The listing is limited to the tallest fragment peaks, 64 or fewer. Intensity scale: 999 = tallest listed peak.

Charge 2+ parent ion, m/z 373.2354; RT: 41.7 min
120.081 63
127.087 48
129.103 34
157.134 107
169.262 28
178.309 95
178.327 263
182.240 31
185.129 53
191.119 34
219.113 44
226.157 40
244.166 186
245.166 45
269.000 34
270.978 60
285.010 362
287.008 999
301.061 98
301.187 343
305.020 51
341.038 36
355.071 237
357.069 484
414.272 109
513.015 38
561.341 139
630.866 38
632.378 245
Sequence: IAFLGPK - confident, 99%
Modified residues: none | Molecular formula: C37H60N8O8 | Monoisotopic mass: 744.4534 Da | Precursor mass error: +3.8 ppm | Backbone bonds with an ion: 5 of 6 | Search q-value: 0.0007 | Neutral mass: 744.456 Da
Ion assignments:
| m/z | ion |
|---|---|
| 120.081 | F immonium |
| 129.103 | y1-H2O |
| 157.134 | a2 |
| 185.129 | b2 |
| 226.157 | y2-H2O |
| 244.166 | y2 |
| 301.187 | y3 |
| 414.272 | y4 |
| 561.341 | y5 |
| 632.378 | y6 |

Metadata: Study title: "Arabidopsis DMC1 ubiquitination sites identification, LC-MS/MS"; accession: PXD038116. Sample conditions: organism: Arabidopsis thaliana; material: recombinant DMC1 protein purified from Escherichia coli; treatment: in vitro ubiquitination assay. The digest was prepared with trypsin. The measurements were made on Orbitrap Fusion Lumos.